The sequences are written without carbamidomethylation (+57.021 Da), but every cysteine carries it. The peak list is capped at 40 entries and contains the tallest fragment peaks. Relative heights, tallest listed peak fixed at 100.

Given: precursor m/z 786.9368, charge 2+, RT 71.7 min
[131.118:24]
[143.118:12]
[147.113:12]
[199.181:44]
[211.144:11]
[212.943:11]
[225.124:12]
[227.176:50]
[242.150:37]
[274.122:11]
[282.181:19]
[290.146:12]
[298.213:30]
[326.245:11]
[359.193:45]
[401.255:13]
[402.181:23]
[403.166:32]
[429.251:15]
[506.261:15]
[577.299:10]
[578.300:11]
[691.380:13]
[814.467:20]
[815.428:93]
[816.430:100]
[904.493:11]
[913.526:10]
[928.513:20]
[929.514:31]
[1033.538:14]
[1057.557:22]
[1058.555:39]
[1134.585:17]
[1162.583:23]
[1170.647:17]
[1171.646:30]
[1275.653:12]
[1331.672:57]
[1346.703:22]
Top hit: LIAIEENVICSALK (confidence 99%)
Modifications: only the fixed ones
Elemental formula: C69H121N17O22S
Calculated mass: 1571.8593 Da
Intensity explained: 24%
Bonds covered: 8 of 13
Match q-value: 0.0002
Taxon: Danio rerio
Measured neutral mass: 1571.859 Da
Residues whose order the peaks leave open: N7-V8, C10-L13
What each peak is: 147.113 [y1], 199.181 [a2], 227.176 [b2], 298.213 [b3], 578.300 [y5], 691.380 [y6], 904.493 [y8], 1033.538 [y9], 1162.583 [y10], 1275.653 [y11], 1346.703 [y12]

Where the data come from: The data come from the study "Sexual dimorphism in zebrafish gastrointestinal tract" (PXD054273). Taxonomy: Danio rerio. Proteolysis: trypsin. The fragmentation method was HCD, and the measurements were made on Q Exactive HF.